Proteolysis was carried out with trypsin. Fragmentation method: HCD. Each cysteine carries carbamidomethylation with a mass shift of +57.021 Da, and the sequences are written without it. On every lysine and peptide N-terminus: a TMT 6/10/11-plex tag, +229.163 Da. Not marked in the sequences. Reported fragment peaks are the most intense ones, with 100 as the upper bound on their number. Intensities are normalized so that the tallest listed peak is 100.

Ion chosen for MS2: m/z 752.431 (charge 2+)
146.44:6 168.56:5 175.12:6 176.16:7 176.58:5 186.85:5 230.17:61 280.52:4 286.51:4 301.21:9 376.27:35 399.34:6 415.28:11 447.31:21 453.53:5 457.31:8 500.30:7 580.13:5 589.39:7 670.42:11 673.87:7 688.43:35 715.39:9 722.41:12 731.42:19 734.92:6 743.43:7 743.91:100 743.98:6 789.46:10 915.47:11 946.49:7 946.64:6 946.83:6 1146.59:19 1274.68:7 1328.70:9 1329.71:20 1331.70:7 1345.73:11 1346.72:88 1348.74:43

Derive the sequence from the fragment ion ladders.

In neutral form, the 2+ precursor at m/z 752.431 has a mass of 1502.847 Da.

y series, read from the C-terminus, starting from water plus a proton (19.018):
y1 376.27: +357.25 = K(+229.16)
y2 447.31: +71.04 = A
y4 589.39: +142.08 = possibly A + A
y6 789.46: +200.07 = perhaps A + E (order unknown)
Between the last y ion and the whole peptide (MH+): 714.39 = an unread stretch

b series, N-terminal residue first, counted from a proton (1.007):
b1 301.21: +300.20 = A with the terminal +229.16
b2 457.31: +156.10 = R
b4 715.39: +258.08 = possibly E + E
b6 915.47: +200.08 = perhaps A + E (order unknown)

Result: AR(258.08 Da)(200.08 Da)(142.08 Da)AK, incomplete where a mass is shown.

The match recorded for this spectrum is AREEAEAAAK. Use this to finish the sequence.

The gap of 258.08 is EE, calculated 258.085.
The gap of 200.08 is AE, calculated 200.080.
The gap of 142.08 is AA, calculated 142.074.
Whole peptide: calculated 1502.846 Da, measured 1502.847.

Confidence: 99%
Fragment ions: 743.91 parent-NH3(2+); 230.17 whole tag; 376.27 y1; 447.31 y2; 915.47 b6; 789.46 y6; 715.39 b4; 301.21 b1; 457.31 b2; 743.43 parent-H2O(2+); 589.39 y4